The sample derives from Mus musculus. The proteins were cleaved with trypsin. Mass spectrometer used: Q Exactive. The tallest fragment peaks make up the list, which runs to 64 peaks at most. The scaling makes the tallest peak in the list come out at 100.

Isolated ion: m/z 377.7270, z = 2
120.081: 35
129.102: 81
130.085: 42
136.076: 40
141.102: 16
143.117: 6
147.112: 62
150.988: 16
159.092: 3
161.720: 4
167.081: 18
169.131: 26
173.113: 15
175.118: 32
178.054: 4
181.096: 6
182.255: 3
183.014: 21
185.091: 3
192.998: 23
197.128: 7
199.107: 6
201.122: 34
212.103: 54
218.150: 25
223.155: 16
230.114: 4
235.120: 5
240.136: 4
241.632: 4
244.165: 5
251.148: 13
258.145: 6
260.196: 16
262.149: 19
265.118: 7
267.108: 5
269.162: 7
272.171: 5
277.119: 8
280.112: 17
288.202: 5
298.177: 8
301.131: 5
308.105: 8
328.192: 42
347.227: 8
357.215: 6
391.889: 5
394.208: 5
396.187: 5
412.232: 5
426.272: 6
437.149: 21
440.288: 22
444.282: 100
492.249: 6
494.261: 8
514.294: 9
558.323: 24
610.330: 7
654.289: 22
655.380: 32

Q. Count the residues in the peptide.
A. Peptide length = 7 residues.

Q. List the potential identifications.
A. {"VPNPSLK": "99%"}

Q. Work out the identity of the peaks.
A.
444.282 → y4
129.102 → y1-H2O
147.112 → y1
130.085 → y1-NH3
328.192 → y6^2
655.380 → y6
169.131 → a2
558.323 → y5
260.196 → y2
298.177 → internal PSL
347.227 → y3
197.128 → b2
426.272 → y4-H2O
396.187 → internal PNPS

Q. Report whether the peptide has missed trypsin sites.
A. Missed cleavages: none.